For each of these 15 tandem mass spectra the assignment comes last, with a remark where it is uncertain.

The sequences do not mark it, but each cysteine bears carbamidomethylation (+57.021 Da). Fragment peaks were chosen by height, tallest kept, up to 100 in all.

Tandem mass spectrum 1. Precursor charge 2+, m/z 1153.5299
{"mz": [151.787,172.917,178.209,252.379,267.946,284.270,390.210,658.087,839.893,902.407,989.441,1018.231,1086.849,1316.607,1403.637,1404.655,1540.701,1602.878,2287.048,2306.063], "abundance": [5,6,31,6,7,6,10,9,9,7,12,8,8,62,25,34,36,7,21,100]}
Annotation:
y3 +SQR 390.210
y11 1316.607
y12 +S 1403.637
y13 +H 1540.701
b8 902.407
b9 +S 989.441
Possible peptides:
1. SQSPIDHHSPYYTSTVDSQR with an M+1 precursor (prob. 60%)
2. another sequence or form (prob. 40%)

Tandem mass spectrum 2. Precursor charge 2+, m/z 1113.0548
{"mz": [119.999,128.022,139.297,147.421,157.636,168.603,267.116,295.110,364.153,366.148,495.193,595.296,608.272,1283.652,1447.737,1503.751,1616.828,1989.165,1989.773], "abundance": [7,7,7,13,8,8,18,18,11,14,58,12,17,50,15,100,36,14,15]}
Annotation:
y13 1283.652
y15 +GY 1503.751
y16 +L 1616.828
b2 +MY 295.110
b3 +A 366.148
b4 +E 495.193
b5 +I 608.272
a2 267.116
Possible peptides:
1. MYAEILGYGLSGDASHITTPK with an M+1 precursor (prob. 90%)
Molecular formula: C99H154N24O32S
Taxon: Trichoplusia ni

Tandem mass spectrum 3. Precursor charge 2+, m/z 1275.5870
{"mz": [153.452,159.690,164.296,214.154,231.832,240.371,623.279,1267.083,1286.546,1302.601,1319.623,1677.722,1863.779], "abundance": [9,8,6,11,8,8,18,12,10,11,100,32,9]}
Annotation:
y5 623.279
y11 1319.623
y14 +DNE 1677.722
y11-NH3 1302.601
a2 214.154
Possible peptides:
1. QIVEDTSVDNEPDEELISEMTR with an M+1 precursor (prob. 60%)
2. another sequence or form (prob. 40%)

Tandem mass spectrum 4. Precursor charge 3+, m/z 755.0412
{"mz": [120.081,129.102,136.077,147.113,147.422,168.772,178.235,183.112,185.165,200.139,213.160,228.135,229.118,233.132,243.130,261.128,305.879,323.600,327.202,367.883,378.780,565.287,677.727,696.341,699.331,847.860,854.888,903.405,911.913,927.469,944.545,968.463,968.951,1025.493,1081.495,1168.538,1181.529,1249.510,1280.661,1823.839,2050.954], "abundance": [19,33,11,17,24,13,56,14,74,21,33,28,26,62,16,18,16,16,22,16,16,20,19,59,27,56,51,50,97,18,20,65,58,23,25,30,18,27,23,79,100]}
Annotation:
y1 +K 147.113
y9^2 565.287
y11^2 +FD 696.341
y14^2 +TTD 854.888
y15^2 +N 911.913
y16^2 +I 968.463
y17^2 +N 1025.493
b2 +VL 213.160
b3 +N 327.202
y1-H2O 129.102
y15-NH3^2 903.405
a2 185.165
immonium F 120.081
Possible peptides:
1. VLNINTTDFDEEDRAPERK with an M+1 precursor (prob. 90%)
Molecular formula: C95H152N28O36
Taxon: Trichoplusia ni

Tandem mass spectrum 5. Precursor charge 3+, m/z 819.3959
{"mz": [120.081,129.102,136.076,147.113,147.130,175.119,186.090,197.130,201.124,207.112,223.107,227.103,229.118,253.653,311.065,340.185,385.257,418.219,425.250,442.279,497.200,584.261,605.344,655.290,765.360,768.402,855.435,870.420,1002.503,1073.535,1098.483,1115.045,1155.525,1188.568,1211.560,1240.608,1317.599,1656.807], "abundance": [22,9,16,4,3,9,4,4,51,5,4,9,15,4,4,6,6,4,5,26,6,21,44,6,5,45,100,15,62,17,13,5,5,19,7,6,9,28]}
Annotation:
y1 +R 175.119
y3 +PL 385.257
y4 +G 442.279
y5 +Y 605.344
y6 +Y 768.402
y7 +S 855.435
y8 +F 1002.503
y9 +A 1073.535
y10 +D 1188.568
y11 +E 1317.599
y14 +PEL 1656.807
b2 +DL 229.118
y4-NH3 425.250
b5-NH3 497.200
a2 201.124
int PE 227.103
int PEL 340.185
int PELEDA 655.290
immonium F 120.081
immonium Y 136.076
Possible peptides:
1. DLGNNASKPELEDAFSYYGPLR (prob. 99%)
Molecular formula: C109H162N28O37
Taxon: Spodoptera frugiperda

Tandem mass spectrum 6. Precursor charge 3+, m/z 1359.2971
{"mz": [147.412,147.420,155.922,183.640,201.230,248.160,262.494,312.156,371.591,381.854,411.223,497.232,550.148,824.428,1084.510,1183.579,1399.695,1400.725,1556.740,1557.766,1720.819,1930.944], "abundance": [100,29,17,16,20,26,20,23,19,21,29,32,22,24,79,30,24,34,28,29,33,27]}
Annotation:
y2 +TK 248.160
y10 1084.510
y11 +V 1183.579
y15 1556.740
b3 +VDP 312.156
b4 +V 411.223
int PVN[+0.9840]GQ 497.232
Possible peptides:
1. VDPVN[+0.9840]GQIYTATGEVDEDNQPLYSASQVDTGTGEIYTK (prob. 45%)
2. VDPVNGQIYTATGEVDEDN[+0.9840]QPLYSASQVDTGTGEIYTK (prob. 10%)
3. another sequence or form (prob. 45%)

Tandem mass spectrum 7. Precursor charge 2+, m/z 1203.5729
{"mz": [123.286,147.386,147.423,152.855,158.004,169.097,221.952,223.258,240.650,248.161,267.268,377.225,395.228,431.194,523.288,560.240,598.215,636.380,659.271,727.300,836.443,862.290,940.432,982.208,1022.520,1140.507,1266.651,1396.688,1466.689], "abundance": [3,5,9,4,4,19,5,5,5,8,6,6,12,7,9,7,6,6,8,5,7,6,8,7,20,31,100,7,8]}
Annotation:
y2 +TK 248.161
y3 +F 395.228
y4 +Q 523.288
y5 +L 636.380
y7 +EA 836.443
y9 +GE 1022.520
y11 +PF 1266.651
y13 +AE 1466.689
b2 +PA 169.097
b11 940.432
b13 +AE 1140.507
y3-H2O 377.225
int EPFG 431.194
Possible peptides:
1. PAVGGAGGMQNAEPFGEEALQFTK (prob. 90%)
Molecular formula: C105H160N28O35S
Taxon: Trichoplusia ni

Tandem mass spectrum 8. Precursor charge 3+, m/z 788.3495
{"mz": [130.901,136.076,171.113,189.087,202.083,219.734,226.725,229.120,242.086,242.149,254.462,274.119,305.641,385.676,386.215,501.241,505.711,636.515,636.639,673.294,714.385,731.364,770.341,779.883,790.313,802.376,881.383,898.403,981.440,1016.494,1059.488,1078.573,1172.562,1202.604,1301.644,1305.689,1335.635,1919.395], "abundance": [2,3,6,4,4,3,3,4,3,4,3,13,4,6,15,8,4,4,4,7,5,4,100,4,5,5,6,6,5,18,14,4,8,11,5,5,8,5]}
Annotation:
y3 +NPR 386.215
y4 +D 501.241
y6 +GD 673.294
y7 +P 770.341
y7^2 385.676
y8 +Q 898.403
b2 +TS 189.087
b7 790.313
y8-NH3 881.383
y9-CH4SO 981.440
int LD 229.120
Possible peptides:
1. TSLDEDEVSLDLM[+15.9949]QPGDDNPR with an M+1 precursor (prob. 90%)
Molecular formula: C95H152N26O42S

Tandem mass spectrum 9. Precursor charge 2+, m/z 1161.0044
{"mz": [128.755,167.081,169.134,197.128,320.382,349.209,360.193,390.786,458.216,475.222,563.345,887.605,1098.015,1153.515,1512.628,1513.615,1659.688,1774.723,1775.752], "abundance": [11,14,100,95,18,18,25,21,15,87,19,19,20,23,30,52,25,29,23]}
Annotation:
y3 +TTK 349.209
y5 +LT 563.345
y11 1153.515
y14 +DDE 1512.628
y15 +F 1659.688
y16 +D 1774.723
int PVY 360.193
int PVYD 475.222
Possible peptides:
1. SVPVYDFDDEDSSDADLTTTK with an M+1 precursor (prob. 90%)
Molecular formula: C98H146N22O43
Taxon: Trichoplusia ni

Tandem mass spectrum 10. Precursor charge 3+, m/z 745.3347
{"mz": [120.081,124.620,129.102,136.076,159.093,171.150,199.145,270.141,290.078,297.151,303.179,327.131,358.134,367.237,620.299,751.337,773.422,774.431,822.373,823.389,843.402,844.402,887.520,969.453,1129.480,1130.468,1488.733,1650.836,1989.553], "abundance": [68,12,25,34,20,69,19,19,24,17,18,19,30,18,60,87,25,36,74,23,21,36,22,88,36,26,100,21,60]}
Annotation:
y6 620.299
y7 +M 751.337
y8 +A 822.373
y9 +F 969.453
y10 +C 1129.480
b2 +VV 199.145
b7 843.402
y1-H2O 129.102
a2 171.150
immonium F 120.081
immonium Y 136.076
immonium W 159.093
b7 13C 844.402
Possible peptides:
1. VVWDTQNPYCFAMSNNTGK with an M+2 precursor (prob. 90%)
Molecular formula: C97H142N26O31S2
Taxon: Trichoplusia ni

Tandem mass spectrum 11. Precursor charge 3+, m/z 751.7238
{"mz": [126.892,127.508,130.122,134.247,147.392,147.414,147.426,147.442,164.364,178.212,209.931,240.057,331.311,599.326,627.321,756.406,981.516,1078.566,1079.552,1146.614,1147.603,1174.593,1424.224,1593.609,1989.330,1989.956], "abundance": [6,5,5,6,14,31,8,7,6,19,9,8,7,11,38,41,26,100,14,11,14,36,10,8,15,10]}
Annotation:
y7 756.406
y9 +PQ 981.516
y10 +P 1078.566
b6 627.321
b11 1174.593
a6 599.326
Possible peptides:
1. RGAENVPPPQQPPQPAPTNTR with an M+1 precursor (prob. 60%)
2. another sequence or form (prob. 40%)

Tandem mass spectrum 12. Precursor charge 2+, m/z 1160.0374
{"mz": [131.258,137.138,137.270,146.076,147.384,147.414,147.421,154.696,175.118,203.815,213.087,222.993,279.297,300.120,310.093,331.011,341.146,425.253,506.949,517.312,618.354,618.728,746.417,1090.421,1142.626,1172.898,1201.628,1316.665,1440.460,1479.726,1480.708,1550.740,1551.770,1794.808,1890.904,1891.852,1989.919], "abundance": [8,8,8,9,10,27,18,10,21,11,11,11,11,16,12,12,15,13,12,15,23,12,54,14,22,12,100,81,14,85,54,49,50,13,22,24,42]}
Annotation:
y1 +R 175.118
y4 +TQI 517.312
y5 +T 618.354
y6 +Q 746.417
y10 1201.628
y11 +D 1316.665
y12 +Y 1479.726
y13 +A 1550.740
y16 +PDQ 1890.904
b4 341.146
int PD 213.087
int PDS 300.120
Possible peptides:
1. AGPDSPDQAYDNNNLQTTQIR with an M+1 precursor (prob. 99%)
Molecular formula: C95H148N30O38

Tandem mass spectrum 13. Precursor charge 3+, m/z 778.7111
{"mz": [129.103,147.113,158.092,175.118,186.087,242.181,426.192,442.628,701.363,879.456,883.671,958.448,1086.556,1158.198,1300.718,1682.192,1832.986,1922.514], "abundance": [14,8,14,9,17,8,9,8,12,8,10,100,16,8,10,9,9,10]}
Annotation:
y1 +R 175.118
y8 958.448
y12^2 701.363
b2 +NA 186.087
a2 158.092
Possible peptides:
1. NAEDM[+15.9949]ELLTTIKPEGEEEIR with an M+1 precursor (prob. 90%)
Molecular formula: C97H161N25O39S

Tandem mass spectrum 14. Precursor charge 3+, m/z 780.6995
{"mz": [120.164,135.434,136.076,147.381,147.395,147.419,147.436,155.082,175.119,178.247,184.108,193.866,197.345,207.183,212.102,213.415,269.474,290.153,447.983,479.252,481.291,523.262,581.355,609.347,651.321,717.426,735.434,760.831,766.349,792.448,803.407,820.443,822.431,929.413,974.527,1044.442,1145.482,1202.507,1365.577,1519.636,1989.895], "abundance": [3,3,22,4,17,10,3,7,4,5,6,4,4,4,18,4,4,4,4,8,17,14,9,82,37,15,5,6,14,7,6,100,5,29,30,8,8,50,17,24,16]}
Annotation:
y1 +R 175.119
y4 +GYQ 523.262
y5 +Q 651.321
y6 +D 766.349
y7 +Y 929.413
y8 +D 1044.442
y9 +T 1145.482
y10 +G 1202.507
y11 +Y 1365.577
y13 +PG 1519.636
b5 481.291
b6 +Q 609.347
b8 +PN 820.443
b10-NH3^2 479.252
a6 581.355
a8 792.448
int GP 155.082
int PN-CO 184.108
int PN 212.102
immonium Y 136.076
Possible peptides:
1. RGPVAQPNPGYGTDYDQGYQR with an M+1 precursor (prob. 99%)
Molecular formula: C101H147N31O34
Taxon: Trichoplusia ni

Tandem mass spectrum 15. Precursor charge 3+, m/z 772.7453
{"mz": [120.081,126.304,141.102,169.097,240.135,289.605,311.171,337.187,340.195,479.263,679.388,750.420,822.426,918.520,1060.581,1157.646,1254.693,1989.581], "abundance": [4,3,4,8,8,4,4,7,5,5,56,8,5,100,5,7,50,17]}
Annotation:
y7 679.388
y7^2 340.195
y8 +A 750.420
y10 +PA 918.520
y12 +AA 1060.581
y13 +P 1157.646
y14 +P 1254.693
int PA-CO 141.102
int PA 169.097
int PAA 240.135
int AAPA 311.171
int PPAA 337.187
int PAAPAA 479.263
Possible peptides:
1. SSSAGVAALAASSPPAAPAAPAAPAPR with an M+2 precursor (prob. 60%)
2. another sequence or form (prob. 40%)

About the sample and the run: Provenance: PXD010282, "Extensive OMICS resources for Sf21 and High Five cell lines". Species listed for the study: Spodoptera frugiperda and Trichoplusia ni. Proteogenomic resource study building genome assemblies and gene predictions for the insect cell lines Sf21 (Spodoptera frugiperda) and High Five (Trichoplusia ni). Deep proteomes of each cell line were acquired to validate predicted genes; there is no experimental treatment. Protein cleavage by trypsin. Note that fragments of known charge are reported as if singly charged.